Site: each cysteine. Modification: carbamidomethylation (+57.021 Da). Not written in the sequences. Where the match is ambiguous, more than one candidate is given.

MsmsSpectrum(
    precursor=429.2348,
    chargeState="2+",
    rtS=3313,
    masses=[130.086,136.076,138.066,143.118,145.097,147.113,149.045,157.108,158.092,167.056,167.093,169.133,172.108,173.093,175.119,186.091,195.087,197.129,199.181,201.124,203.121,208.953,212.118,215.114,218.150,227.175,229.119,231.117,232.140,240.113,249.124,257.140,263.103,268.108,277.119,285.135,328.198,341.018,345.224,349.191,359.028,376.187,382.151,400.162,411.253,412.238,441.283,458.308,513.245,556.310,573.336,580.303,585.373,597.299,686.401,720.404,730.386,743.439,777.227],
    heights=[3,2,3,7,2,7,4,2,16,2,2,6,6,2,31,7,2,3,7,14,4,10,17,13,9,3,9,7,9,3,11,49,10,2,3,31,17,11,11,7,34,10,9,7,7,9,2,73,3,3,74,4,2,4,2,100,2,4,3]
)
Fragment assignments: {"y1": 175.119, "y2": 232.140, "y3": 345.224, "y4": 458.308, "y5": 573.336, "y6": 720.404, "b2": 285.135, "b3": 400.162, "b4": 513.245, "y1-H2O": 157.108, "y1-NH3": 158.092, "y2-NH3": 215.114, "y3-NH3": 328.198, "y4-NH3": 441.283, "y5-NH3": 556.310, "b3-H2O": 382.151, "a2": 257.140, "internal-IL-CO": 199.181, "internal-DI-CO": 201.124, "internal-IL": 227.175, "internal-DI": 229.119, "internal-FD": 263.103, "internal-FDI": 376.187}
Ranked matches:
1. HFDILGR	confident
Formula: C39H60N12O10; Calculated monoisotopic mass: 856.4555 Da; Precursor mass error: -0.6 ppm; Bonds covered: 6 of 6; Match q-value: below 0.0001; Species: Cajanus cajan; Precursor neutral mass: 856.455 Da

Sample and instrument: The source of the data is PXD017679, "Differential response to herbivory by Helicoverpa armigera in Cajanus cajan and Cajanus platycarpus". The sample was sourced from Cajanus cajan. Conditions of this sample: material: leaf. Digestion enzyme: trypsin. Source instrument: Q Exactive HF.